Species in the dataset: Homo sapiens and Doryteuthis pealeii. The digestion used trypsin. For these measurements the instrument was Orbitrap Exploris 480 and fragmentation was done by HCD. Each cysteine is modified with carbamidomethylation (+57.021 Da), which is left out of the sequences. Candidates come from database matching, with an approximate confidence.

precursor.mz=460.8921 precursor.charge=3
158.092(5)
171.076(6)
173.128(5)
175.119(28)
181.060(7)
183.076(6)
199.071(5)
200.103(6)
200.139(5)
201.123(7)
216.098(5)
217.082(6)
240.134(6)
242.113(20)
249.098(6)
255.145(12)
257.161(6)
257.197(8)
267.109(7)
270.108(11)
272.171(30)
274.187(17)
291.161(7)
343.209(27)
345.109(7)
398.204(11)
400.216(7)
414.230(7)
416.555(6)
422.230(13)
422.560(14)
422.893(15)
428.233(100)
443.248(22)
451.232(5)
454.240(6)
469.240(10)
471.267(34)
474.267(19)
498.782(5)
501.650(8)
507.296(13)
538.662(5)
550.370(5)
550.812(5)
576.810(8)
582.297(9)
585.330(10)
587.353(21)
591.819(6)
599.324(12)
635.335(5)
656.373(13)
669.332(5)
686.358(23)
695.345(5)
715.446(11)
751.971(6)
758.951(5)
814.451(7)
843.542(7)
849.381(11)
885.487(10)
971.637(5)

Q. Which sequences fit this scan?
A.
- [+42.0106]-AS[+79.9663]SKAKSQQAPR (strong, 95%)

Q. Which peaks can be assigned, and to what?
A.
- 158.09: y1-NH3
- 175.12: y1
- 183.08: b2-H3PO4
- 200.10: int QA
- 200.14: int KA
- 216.10: int SQ
- 255.15: y2-NH3
- 270.11: b3-H3PO4
- 272.17: y2
- 343.21: y3
- 398.20: b4-H3PO4
- 428.23: precursor-H3PO4³⁺
- 443.25: y8²⁺
- 454.24: y4-NH3
- 469.24: b5-H3PO4
- 471.27: y4
- 498.78: y9-NH3²⁺
- 507.30: y9²⁺
- 550.81: y10²⁺
- 582.30: y5-NH3
- 599.32: y5
- 669.33: y6-NH3
- 686.36: y6
- 814.45: y7
- 885.49: y8